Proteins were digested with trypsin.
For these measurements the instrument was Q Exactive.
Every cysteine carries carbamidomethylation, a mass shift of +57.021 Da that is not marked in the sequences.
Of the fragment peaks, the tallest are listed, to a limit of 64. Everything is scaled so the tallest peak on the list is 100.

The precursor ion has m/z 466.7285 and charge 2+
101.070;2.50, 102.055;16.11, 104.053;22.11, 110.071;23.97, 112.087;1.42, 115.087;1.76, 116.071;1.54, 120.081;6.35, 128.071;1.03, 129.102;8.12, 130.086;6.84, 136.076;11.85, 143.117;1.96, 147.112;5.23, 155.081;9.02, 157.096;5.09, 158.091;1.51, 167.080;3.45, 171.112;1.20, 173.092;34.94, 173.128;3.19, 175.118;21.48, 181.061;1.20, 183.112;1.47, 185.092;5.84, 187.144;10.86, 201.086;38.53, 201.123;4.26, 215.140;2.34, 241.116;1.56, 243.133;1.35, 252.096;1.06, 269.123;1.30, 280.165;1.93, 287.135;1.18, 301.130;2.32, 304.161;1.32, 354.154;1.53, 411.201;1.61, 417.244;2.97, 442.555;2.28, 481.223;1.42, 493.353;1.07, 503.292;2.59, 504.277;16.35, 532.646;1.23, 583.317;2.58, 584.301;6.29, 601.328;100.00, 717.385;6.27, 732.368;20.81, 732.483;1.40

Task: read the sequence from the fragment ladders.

Precursor m/z 466.7285 at 2+ works out to 931.442 Da neutral mass.

y series, read from the C-terminus, beginning at water plus a proton (19.018):
y1 175.118: +156.100 = R
y2 304.161: +129.043 = E
y3 417.244: +113.083 = L/I
y4 504.277: +87.033 = S
y5 601.328: +97.051 = P
y6 732.368: +131.040 = M
Intact peptide (MH+) less the final y ion: 200.08 = perhaps A + E (order unknown)

What the steps support is <200.08>MPSLER; they leave the rest open. L = Leu or Ile.

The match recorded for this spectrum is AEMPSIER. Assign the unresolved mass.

AE accounts for the 200.08 gap (calc. 200.080).
Total: 931.443 Da calculated, 931.442 Da from the precursor.

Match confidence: 0.99
Fragment matches: 175.118 y1 +R, 304.161 y2 +E, 417.244 y3 +I, 504.277 y4 +S, 601.328 y5 +P, 732.368 y6 +M, 201.086 b2 +AE, 158.091 y1-NH3, 287.135 y2-NH3, 583.317 y5-H2O, 584.301 y5-NH3, 173.092 a2, 157.096 PS-CO internal, 167.080 PS-H2O internal, 173.128 SI-CO internal, 183.112 SI-H2O internal, 185.092 PS internal, 201.123 SI internal, 215.140 IE-CO internal, 243.133 IE internal, 102.055 E immonium, 104.053 M immonium, 112.087 R-NH3 immonium